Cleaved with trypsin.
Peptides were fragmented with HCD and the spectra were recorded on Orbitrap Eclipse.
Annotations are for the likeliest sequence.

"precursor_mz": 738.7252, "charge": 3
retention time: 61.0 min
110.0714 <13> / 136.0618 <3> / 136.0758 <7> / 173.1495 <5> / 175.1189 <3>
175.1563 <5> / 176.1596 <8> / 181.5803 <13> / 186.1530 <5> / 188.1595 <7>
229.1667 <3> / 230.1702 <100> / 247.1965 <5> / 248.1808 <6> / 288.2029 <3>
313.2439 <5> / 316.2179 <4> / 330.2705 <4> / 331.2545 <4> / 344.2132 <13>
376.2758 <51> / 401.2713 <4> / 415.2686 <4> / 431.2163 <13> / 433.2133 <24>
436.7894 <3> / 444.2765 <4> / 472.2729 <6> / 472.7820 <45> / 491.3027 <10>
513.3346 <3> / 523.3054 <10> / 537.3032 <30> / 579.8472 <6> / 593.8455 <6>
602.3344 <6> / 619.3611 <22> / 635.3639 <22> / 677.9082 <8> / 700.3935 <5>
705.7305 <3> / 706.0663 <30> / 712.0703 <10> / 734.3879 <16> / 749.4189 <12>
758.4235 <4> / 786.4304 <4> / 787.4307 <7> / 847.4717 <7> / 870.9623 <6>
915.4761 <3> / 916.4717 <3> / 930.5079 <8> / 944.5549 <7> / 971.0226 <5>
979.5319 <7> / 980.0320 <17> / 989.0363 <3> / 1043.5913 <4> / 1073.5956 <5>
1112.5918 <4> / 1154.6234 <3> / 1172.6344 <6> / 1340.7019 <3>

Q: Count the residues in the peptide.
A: It contains 12 residues.

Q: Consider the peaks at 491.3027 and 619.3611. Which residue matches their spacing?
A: gap=128.0584; residue=glutamine (Q); residue mass=128.0586

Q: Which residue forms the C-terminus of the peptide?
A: K = lysine.

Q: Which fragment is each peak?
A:
376.2758: y1 +K(tmt)
491.3027: y2 +D
619.3611: y3 +Q
734.3879: y4 +D
847.4717: y5 +I
344.2132: b1 +(tmt)-N
472.2729: b2 +Q
415.2686: b3++ +K(tmt)
944.5549: b4 +D
472.7820: b4++
1073.5956: b5 +E
537.3032: b5++
593.8455: b6++ +I
602.3344: y3-NH3
930.5079: y6-H3PO4
1043.5913: y7-H3PO4
1172.6344: y8-H3PO4
635.3639: b7-H3PO4++
749.4189: b9-H3PO4++
870.9623: b11-H3PO4++
316.2179: a1
444.2765: a2
706.0663: prec-H3PO4+++
230.1702: tag ion

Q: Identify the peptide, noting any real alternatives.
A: (tmt)-NQK(tmt)DEIT(ph)IDQDK(tmt) (0.99)

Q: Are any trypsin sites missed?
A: Missed cleavage count: 1; located after K3.

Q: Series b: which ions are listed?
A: b1, b2, b3, b4, b5 and b6.

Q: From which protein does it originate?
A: Uncharacterized protein (PF3D7_0817600, Q8IB11), residues 755 to 766.

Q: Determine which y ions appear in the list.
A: y1, y2, y3, y4 and y5.